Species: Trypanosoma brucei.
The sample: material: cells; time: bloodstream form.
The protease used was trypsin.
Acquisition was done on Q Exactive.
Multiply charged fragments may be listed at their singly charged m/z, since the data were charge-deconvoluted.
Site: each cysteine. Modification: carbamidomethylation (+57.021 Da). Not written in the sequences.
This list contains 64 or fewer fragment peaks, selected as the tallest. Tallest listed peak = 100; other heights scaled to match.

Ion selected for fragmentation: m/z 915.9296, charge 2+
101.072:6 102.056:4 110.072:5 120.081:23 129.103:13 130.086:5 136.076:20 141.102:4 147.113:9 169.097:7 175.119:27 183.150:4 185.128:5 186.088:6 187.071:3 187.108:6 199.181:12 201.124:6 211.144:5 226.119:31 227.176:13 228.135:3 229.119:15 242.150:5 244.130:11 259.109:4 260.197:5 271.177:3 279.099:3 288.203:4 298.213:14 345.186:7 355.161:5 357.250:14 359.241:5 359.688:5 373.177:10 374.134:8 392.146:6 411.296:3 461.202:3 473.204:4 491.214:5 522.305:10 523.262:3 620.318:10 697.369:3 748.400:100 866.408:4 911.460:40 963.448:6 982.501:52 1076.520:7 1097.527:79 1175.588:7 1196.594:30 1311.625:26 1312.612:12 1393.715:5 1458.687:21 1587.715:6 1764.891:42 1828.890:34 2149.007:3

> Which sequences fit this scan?
GSVEFDVDAYPEYALR - 99%

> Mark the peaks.
102.056 is imm(E), 120.081 is imm(F), 136.076 is imm(Y), 169.097 is internal SV-H2O, 175.119 is y1, 185.128 is internal AL, 187.071 is internal DA, 187.108 is internal SV, 201.124 is internal VE-CO, 226.119 is b3-H2O, 229.119 is internal VE, 244.130 is b3, 271.177 is y2-NH3, 288.203 is y2, 355.161 is b4-H2O, 359.241 is y3, 373.177 is b4, 374.134 is internal EFD-H2O, 392.146 is internal EFD, 461.202 is internal AYPE, 491.214 is internal VEFD, 522.305 is y4, 748.400 is y6, 911.460 is y7, 982.501 is y8, 1097.527 is y9, 1196.594 is y10, 1311.625 is y11, 1458.687 is y12

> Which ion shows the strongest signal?
The peak at m/z 748.400 is y6: the last 6 residues (PEYALR), charge 1+.

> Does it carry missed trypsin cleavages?
It has none.

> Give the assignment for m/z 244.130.
The peak at m/z 244.130 is assigned to b3, which represents the first 3 residues (GSV), charge 1+.